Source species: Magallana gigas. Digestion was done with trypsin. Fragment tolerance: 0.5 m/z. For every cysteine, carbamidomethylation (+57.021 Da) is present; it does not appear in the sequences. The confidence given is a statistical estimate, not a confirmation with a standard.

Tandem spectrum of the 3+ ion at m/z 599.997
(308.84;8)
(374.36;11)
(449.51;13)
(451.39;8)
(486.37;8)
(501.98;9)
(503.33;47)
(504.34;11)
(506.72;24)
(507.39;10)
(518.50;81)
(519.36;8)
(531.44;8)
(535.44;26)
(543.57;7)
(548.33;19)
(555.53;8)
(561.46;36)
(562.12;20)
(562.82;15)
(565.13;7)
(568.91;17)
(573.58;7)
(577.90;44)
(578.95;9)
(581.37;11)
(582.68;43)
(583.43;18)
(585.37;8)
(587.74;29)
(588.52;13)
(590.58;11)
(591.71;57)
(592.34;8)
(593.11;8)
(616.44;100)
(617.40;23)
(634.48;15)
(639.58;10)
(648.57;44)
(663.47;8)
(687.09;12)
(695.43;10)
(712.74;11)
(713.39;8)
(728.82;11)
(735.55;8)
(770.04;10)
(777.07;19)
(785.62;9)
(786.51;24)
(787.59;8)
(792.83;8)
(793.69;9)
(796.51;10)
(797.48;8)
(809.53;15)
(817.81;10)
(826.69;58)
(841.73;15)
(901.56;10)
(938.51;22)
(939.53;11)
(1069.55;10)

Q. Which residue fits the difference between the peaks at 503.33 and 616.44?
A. The distance between the peaks is 113.11, which fits the residue mass of leucine or isoleucine (L/I), 113.08.

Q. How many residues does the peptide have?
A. Length: 16 residues.

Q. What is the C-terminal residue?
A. Residue: lysine (K).

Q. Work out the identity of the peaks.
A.
308.84 y5++
374.36 y3
449.51 b8++
451.39 y8++
486.37 y4-NH3
501.98 y9++
503.33 y4
504.34 y4 iso1
506.72 b9++
535.44 b10++
591.71 b11++
616.44 y5
617.40 y5 iso1
639.58 b12-H2O++
648.57 b12++
777.07 b14++
786.51 y7 or y14++
796.51 b7
826.69 b15++
901.56 y8
1069.55 b10

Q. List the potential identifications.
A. ILHFGEVTDGILEQVK, 99%

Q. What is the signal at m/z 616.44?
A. For m/z 616.44, the assignment is y5: the last 5 residues (LEQVK), charge 1+.